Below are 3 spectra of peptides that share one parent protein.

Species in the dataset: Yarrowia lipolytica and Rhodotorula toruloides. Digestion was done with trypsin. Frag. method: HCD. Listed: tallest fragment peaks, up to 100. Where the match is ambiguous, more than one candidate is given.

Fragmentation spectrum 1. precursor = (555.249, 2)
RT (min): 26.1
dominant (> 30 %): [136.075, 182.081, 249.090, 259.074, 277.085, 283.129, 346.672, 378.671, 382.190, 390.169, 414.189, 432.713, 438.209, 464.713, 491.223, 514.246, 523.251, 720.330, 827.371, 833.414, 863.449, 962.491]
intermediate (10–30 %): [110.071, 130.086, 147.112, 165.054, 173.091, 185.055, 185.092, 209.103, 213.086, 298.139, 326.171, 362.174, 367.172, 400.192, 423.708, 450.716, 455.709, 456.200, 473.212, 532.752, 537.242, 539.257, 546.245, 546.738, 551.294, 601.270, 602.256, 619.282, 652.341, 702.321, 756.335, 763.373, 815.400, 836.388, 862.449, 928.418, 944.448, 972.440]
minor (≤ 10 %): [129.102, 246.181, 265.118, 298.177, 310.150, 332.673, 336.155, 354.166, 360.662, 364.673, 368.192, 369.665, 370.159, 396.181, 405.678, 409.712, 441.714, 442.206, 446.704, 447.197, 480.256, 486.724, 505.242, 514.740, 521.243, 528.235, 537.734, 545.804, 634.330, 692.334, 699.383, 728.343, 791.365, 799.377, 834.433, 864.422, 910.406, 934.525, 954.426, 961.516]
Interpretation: M(ox)EITQHATY
ID confidence: 99%
Fragment ions:
- y1, 182.081
- y2, 283.129
- y3, 354.166
- y6, 720.330
- y7, 833.414
- b2, 277.085
- b3, 390.169
- b6, 756.335
- b6(2+), 378.671
- b7, 827.371
- b7(2+), 414.189
- b8, 928.418
- b8(2+), 464.713
- y2-H2O, 265.118
- y3-H2O, 336.155
- y4-H2O, 473.212
- y6-H2O, 702.321
- y7-H2O, 815.400
- y8-H2O, 944.448
- b2-CH4SO, 213.086
- b2-H2O, 259.074
- b3-CH4SO, 326.171
- b5-H2O, 601.270
- b6-CH4SO, 692.334
- b6-H2O(2+), 369.665
- b6-NH3(2+), 370.159
- b7-CH4SO, 763.373
- b7-NH3(2+), 405.678
- b8-CH4SO, 864.422
- b8-H2O, 910.406
- b8-H2O(2+), 455.709
- b8-NH3(2+), 456.200
- a2, 249.090
- a3, 362.174
- a6, 728.343
- a7, 799.377
- precursor-CH4SO(2+), 523.251
- precursor-H2O(2+), 546.245
- precursor-NH3(2+), 546.738
- internal-AT, 173.091
- internal-HA, 209.103
- internal-HAT, 310.150
- internal-TQH, 367.172
- internal-TQHA, 438.209
- internal-ITQH, 480.256
- immonium H, 110.071
- immonium Y, 136.075

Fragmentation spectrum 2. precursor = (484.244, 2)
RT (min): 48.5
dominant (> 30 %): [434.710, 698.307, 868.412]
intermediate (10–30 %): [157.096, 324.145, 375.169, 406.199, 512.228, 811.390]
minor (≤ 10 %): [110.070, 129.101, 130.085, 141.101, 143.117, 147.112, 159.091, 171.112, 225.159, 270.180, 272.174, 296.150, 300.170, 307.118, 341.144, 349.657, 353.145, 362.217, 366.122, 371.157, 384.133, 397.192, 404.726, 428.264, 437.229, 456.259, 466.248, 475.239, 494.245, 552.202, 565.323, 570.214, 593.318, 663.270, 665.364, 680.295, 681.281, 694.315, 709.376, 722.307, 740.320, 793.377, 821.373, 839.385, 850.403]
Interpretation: VGIWHC(nem)K
ID confidence: 99%
Fragment ions:
- y1, 147.112
- y2, 375.169
- y3, 512.228
- y4, 698.307
- y4(2+), 349.657
- y5, 811.390
- y5(2+), 406.199
- y6, 868.412
- y6(2+), 434.710
- b2, 157.096
- b3, 270.180
- b4, 456.259
- b5, 593.318
- b6, 821.373
- y1-NH3, 130.085
- y4-H2O, 680.295
- y4-NH3, 681.281
- y4-NH3(2+), 341.144
- a2, 129.101
- a4, 428.264
- a5, 565.323
- a6, 793.377
- precursor-H2O(2+), 475.239
- internal-GI-CO, 143.117
- internal-GI, 171.112
- internal-IW-CO, 272.174
- internal-WH-CO, 296.150
- internal-IW, 300.170
- internal-WH, 324.145
- internal-HC(nem), 366.122
- internal-IWH, 437.229
- internal-WHC(nem), 552.202
- immonium H, 110.070
- immonium W, 159.091

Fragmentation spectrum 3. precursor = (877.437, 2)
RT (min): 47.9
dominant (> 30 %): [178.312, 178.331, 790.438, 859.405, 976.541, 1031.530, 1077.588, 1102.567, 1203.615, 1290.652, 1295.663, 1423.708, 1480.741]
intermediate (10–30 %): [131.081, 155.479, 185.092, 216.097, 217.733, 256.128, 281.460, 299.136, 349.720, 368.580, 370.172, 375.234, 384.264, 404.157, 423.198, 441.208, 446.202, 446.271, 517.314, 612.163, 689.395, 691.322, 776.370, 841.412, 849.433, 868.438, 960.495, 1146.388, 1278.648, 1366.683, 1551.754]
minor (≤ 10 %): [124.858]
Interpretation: TTAGGAW(diox)TVSTTAAATVR
ID confidence: 90%
Fragment ions:
- y3, 375.234
- y4, 446.271
- y5, 517.314
- y7, 689.395
- y8, 790.438
- y10, 976.541
- y11, 1077.588
- y12, 1295.663
- y13, 1366.683
- y14, 1423.708
- y15, 1480.741
- y16, 1551.754
- y12-NH3, 1278.648
- b2-H2O, 185.092
- b3-H2O, 256.128
- b5-H2O, 370.172
- b6-H2O, 441.208
- b9-H2O, 859.405
- precursor-H2O(2+), 868.438
- internal-GGAW(diox), 404.157

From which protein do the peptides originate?
60S ribosomal protein L37a (FGENESH: predicted gene_2.640, A0A061BBT3, Rhodotorula toruloides).

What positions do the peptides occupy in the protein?
MEITQHATY (29-37), VGIWHCK (52-58), TTAGGAWTVSTTAAATVR (63-80).

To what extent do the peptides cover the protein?
Coverage: 34 of 92 residues, 37%.